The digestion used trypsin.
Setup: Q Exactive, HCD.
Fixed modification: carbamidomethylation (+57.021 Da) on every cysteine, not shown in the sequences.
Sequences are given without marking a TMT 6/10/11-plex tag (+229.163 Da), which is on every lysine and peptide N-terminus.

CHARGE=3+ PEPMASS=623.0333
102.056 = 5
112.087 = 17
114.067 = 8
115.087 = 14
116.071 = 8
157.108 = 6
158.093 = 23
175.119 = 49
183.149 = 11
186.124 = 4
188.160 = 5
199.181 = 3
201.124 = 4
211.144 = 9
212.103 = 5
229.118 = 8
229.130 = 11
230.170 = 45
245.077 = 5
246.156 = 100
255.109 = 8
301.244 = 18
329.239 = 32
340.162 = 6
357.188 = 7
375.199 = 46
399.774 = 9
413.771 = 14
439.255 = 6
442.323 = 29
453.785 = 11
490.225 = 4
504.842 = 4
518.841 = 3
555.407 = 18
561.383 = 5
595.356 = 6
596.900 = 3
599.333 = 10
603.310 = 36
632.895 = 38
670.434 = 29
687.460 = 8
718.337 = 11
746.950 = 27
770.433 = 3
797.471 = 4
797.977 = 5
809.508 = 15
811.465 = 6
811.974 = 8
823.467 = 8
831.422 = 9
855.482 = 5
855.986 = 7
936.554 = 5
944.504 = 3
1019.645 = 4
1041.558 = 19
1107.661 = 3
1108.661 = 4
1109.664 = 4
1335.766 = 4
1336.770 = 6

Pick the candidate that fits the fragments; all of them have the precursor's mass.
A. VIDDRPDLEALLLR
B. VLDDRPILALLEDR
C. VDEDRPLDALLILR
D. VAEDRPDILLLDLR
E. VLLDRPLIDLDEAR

Answer: E (VLLDRPLIDLDEAR). Matching the b and y ions to the spectrum gives 3 for A, 3 for B, 2 for C, 2 for D and 19 for E.

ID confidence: almost certain
Fragment assignments: 102.056 Imm-E, 112.087 Imm-R-NH3, 157.108 y1-H2O, 158.093 y1-NH3, 175.119 y1, 183.149 int(PL-CO), 201.124 int(LD-CO), 211.144 int(PL), 229.118 int(LD), 229.130 y2-NH3, 230.170 intact tag, 245.077 int(DE), 246.156 y2, 301.244 a1, 329.239 b1, 357.188 y3-H2O, 375.199 y3, 413.771 b5++, 439.255 int(PLID), 442.323 b2, 453.785 b6-NH3++, 490.225 y4, 518.841 b7++, 555.407 b3, 599.333 y10++, 603.310 y5, 632.895 b9++, 670.434 b4, 718.337 y6, 746.950 b11++, 809.508 b5-NH3, 811.465 b12++, 831.422 y7, 944.504 y8, 1019.645 b7-NH3, 1041.558 y9